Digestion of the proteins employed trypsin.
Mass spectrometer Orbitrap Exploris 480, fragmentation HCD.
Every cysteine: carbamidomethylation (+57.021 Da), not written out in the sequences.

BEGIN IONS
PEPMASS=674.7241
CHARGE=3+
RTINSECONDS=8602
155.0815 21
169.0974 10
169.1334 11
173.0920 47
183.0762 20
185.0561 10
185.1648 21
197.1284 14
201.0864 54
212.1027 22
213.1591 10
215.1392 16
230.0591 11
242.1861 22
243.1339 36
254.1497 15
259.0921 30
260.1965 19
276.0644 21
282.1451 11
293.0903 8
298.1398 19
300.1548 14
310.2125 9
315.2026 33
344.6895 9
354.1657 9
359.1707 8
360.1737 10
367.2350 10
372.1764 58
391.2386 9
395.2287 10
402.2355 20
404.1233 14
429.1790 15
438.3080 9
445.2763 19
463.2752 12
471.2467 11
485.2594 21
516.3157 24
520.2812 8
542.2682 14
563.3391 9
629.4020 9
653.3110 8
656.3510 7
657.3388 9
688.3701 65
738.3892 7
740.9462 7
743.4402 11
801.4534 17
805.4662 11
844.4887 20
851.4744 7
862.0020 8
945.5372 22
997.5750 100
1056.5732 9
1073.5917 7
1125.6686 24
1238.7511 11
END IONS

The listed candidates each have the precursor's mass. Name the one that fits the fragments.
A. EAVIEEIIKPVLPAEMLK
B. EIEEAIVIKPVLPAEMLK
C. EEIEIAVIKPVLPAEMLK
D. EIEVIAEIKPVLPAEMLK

EAVIEEIIKPVLPAEMLK, labeled A. Tally of matched b and y ions: 15 for A, 12 for B, 12 for C and 13 for D.

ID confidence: 99%
Identified fragments: PA internal 169.0974, PV-CO internal 169.1334, a2 173.0920, b2-H2O 183.0762, VI-CO internal 185.1648, PV internal 197.1284, b2 201.0864, VI internal 213.1591, IE-CO internal 215.1392, y2-H2O 242.1861, IE internal 243.1339, EE internal 259.0921, y2 260.1965, b3-H2O 282.1451, PAE internal 298.1398, b3 300.1548, PVL internal 310.2125, y6^2 344.6895, IEE-H2O internal 354.1657, IEE internal 372.1764, y3 391.2386, b4-H2O 395.2287, PAEM internal 429.1790, IKPV internal 438.3080, VIEE internal 471.2467, IEEI internal 485.2594, y4 520.2812, PAEML internal 542.2682, y10^2 563.3391, b6-H2O 653.3110, y6 688.3701, y13^2 740.9462, b14-NH3^2 743.4402, y7 801.4534, y14^2 805.4662, y15^2 862.0020, y9 997.5750, y10 1125.6686, y11 1238.7511